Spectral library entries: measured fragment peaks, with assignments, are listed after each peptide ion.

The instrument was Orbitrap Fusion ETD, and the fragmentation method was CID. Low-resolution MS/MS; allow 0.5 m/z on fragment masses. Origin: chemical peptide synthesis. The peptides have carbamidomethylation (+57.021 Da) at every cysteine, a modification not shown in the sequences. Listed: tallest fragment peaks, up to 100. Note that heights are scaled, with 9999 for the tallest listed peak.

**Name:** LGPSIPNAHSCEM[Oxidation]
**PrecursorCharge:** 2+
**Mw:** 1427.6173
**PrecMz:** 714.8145
|MZ|I(rel)|assignment|
|---:|---:|---:|
|1263.53|401|b12|
|1156.56|335||
|1134.58|214|b11|
|1074.31|457|y9|
|972.56|205||
|963.58|240||
|962.30|1727|y8 M+1|
|961.30|9999|y8|
|957.44|275||
|956.26|488||
|955.21|219||
|954.30|472||
|944.46|410|y8-H2O M+1|
|943.38|792|y8-H2O|
|933.56|388||
|932.59|202||
|924.45|235||
|897.40|240||
|887.45|372|b9|
|870.59|427||
|869.60|343||
|868.70|518||
|867.77|236||
|864.29|270|y7|
|831.44|249||
|812.69|218||
|787.91|247||
|785.54|243||
|772.01|240||
|750.27|284||
|736.35|231||
|732.26|262||
|708.42|667||
|706.30|1076||
|705.57|2739|precursor-H2O++|
|703.94|271||
|703.05|862||
|702.43|725||
|700.33|269||
|699.46|262||
|698.34|213||
|697.17|2173||
|696.17|2214||
|693.55|427||
|692.64|445||
|691.32|256||
|687.37|512||
|686.58|884||
|685.43|276||
|683.97|421||
|682.76|1439||
|681.40|241||
|680.30|257|y5 M+1|
|679.16|879|y5|
|678.25|264||
|677.39|216||
|671.26|405||
|670.16|205||
|669.40|257||
|668.32|345||
|662.14|294||
|660.97|529||
|659.49|233||
|658.38|492||
|651.30|209||
|650.32|389||
|640.45|228||
|636.54|236||
|632.32|566||
|630.35|985||
|629.68|2705|y11++|
|626.48|275||
|623.37|473||
|622.52|620||
|621.45|338||
|620.77|251||
|616.51|467||
|614.58|218||
|601.21|209||
|597.45|359||
|592.45|254||
|586.97|211||
|586.16|298||
|573.29|205||
|568.27|226||
|555.36|300||
|554.38|347||
|542.13|272|y4|
|468.23|1245|b5|
|467.20|211||
|451.14|217|b5-H2O M+1|
|450.21|2459|b5-H2O|
|441.18|228||
|440.24|615|a5|
|423.11|274||
|422.22|806||
|405.23|259||
|353.21|343||
|337.14|538|b4-H2O|
|272.08|265||
Probability: 99%

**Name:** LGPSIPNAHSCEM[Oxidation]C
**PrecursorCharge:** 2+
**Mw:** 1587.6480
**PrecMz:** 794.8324
|MZ|I(rel)|assignment|
|---:|---:|---:|
|1264.41|306|b12 M+1|
|1263.54|489|b12|
|1234.45|373|y10|
|1191.58|273||
|1190.50|475||
|1123.08|277||
|1122.33|2389|y9 M+1|
|1121.30|9999|y9|
|1103.30|401|y9-H2O|
|1058.46|265||
|1057.31|662||
|943.13|467||
|910.22|253|y7|
|887.45|563|b9|
|839.18|566|y6|
|786.36|1286||
|785.53|3237|precursor-H2O++|
|778.30|419||
|777.33|1792||
|776.43|2927||
|773.46|262||
|772.41|643||
|767.45|412||
|766.56|493||
|763.41|929||
|762.64|2519||
|760.41|310||
|759.39|314||
|758.45|542||
|754.03|456||
|751.30|332|b8 M+1|
|750.33|644|b8|
|749.32|231||
|745.09|307||
|741.57|359||
|738.40|724||
|737.02|272||
|732.37|305||
|731.33|596||
|730.43|921||
|728.88|233||
|721.42|227||
|720.49|307||
|719.29|418||
|711.03|225||
|709.85|3217|y12++|
|706.37|724||
|705.52|1522||
|703.36|279|y5 M+1|
|702.21|659|y5|
|701.32|242||
|700.51|229||
|697.76|231||
|696.80|756||
|695.38|322||
|692.17|299||
|689.14|308||
|688.03|356||
|687.14|660||
|685.15|344||
|681.32|286||
|680.24|370||
|677.50|395||
|675.18|273||
|673.93|367||
|673.19|483||
|672.45|267||
|666.36|506||
|665.53|461||
|663.42|246||
|662.28|226|b7-NH3|
|657.50|244||
|649.29|345||
|648.29|387||
|638.27|270||
|637.50|890||
|630.29|255||
|629.34|296||
|622.41|321||
|620.58|334||
|619.32|290||
|618.36|726||
|617.38|282||
|616.22|476||
|600.36|287||
|591.26|241||
|547.21|221|b6-H2O|
|468.27|1174|b5|
|451.17|239|b5-H2O M+1|
|450.26|2121|b5-H2O|
|440.24|606|a5|
|423.17|272||
|422.23|720||
|405.21|263||
|398.21|507||
|374.14|567||
|353.12|417||
|341.17|382||
|337.17|434|b4-H2O|
|309.15|289||
Probability: 99%

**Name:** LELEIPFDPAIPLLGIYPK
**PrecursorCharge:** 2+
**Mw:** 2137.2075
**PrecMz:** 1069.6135
|MZ|I(rel)|assignment|
|---:|---:|---:|
|1895.88|278||
|1732.85|275||
|1731.90|158||
|1541.85|399||
|1540.84|587||
|1539.83|637||
|1538.92|456||
|1429.03|195||
|1427.80|2287||
|1426.81|9579|y13-H2O M+1|
|1425.85|9999|y13-H2O|
|1329.71|219||
|1328.81|152||
|1240.61|149||
|1239.61|474|b11 M+1|
|1238.63|698|b11|
|1183.75|179||
|1182.69|930|y11 M+1|
|1181.64|1222|y11|
|1125.63|131||
|1052.50|726||
|1051.51|374||
|1042.48|156||
|1041.54|276||
|1038.52|128||
|1037.73|165||
|1027.76|178||
|1026.81|225||
|1025.47|258||
|1015.79|188||
|1014.55|413||
|1013.54|413||
|1006.53|128||
|1005.66|143||
|995.55|311|y9-H2O|
|994.63|247||
|984.59|175||
|958.59|231|b8 M+1|
|957.47|526|b8|
|955.80|133||
|939.52|711||
|938.52|545||
|934.70|617||
|923.58|180||
|912.45|123||
|904.50|132||
|902.57|132||
|901.59|539|y8 M+1|
|900.58|1037|y8|
|891.71|154||
|888.57|156||
|882.50|808|y8-H2O|
|881.47|250||
|864.53|145||
|842.53|144||
|841.48|386||
|825.52|212||
|824.53|134||
|810.41|190||
|800.44|161||
|783.39|194||
|773.49|164||
|772.29|127||
|771.43|123||
|770.59|463||
|769.87|395||
|735.59|496||
|723.32|175||
|714.34|1243||
|713.34|3242|y13-H2O++|
|697.38|174||
|696.32|173|b6 M+1|
|695.37|402|b6|
|690.49|223|y6|
|685.30|348||
|669.28|125||
|668.29|248||
|667.28|130||
|601.30|416||
|600.24|1797||
|598.46|153||
|591.46|157||
|583.20|226||
|582.26|793||
|579.38|154||
|564.39|128||
|555.32|170||
|554.32|188||
|537.19|233||
|487.25|135||
|485.22|206|b4|
|471.17|490||
|469.12|283||
|453.16|170||
|426.22|127||
|425.28|134||
|407.30|205|y3|
|358.15|263||
|356.25|122||
|340.18|169||
Probability: 99%

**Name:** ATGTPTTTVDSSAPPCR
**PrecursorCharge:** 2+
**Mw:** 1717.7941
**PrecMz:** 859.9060
|MZ|I(rel)|assignment|
|---:|---:|---:|
|1449.69|548||
|1389.60|844||
|1388.61|619|y13|
|1293.52|886||
|1292.53|3195|y12 M+1|
|1291.51|4704|y12|
|1287.54|373|b14|
|1270.53|427||
|1251.42|419||
|1191.45|748||
|1190.49|918|y11 or b13|
|1173.52|921||
|1172.55|1190|b13-H2O or y11-H2O|
|1090.31|389||
|1089.39|413|y10|
|1043.44|452||
|1042.55|639||
|992.46|477||
|988.32|455|y9|
|892.36|466||
|891.27|596||
|890.38|911||
|889.37|652|y8|
|851.95|1654||
|851.14|6406|precursor-H2O++|
|843.38|2123||
|842.32|9999||
|838.56|774||
|837.76|532||
|832.63|842||
|830.40|601|b9|
|829.38|513||
|828.53|1438||
|827.62|839||
|825.36|835||
|824.37|1592|y16++|
|820.44|390||
|816.39|1319||
|814.48|449||
|812.27|578|b9-H2O|
|807.43|477||
|806.37|514||
|796.28|4294||
|793.32|590||
|792.32|859||
|787.39|528||
|786.48|408||
|785.38|2763||
|778.39|375||
|776.37|724||
|775.47|532||
|774.49|640||
|767.39|2593||
|766.68|466||
|765.18|502||
|763.32|368||
|761.00|610||
|759.62|395||
|757.07|562||
|755.40|707||
|754.33|438||
|753.37|806||
|752.34|599||
|749.30|406||
|745.34|469||
|739.38|741||
|732.41|632||
|727.32|665||
|714.35|413||
|709.36|702||
|696.40|370||
|695.17|2396||
|688.29|417|y6 M+1|
|687.40|829|y6|
|686.25|675||
|678.33|638||
|677.22|1562||
|668.31|420||
|640.17|604||
|632.17|407||
|631.26|410||
|629.35|605||
|615.27|364||
|614.29|364||
|612.38|677||
|611.28|432||
|601.32|448||
|595.24|428||
|590.26|549||
|576.07|388||
|540.21|397||
|530.17|987||
|529.19|3498|y4 or b6|
|511.17|355||
|503.24|679||
|470.20|407||
|433.24|443|y3 M+1|
|432.16|1117|y3|
|428.20|871|b5|
|410.16|984|b5-H2O|
Probability: 99%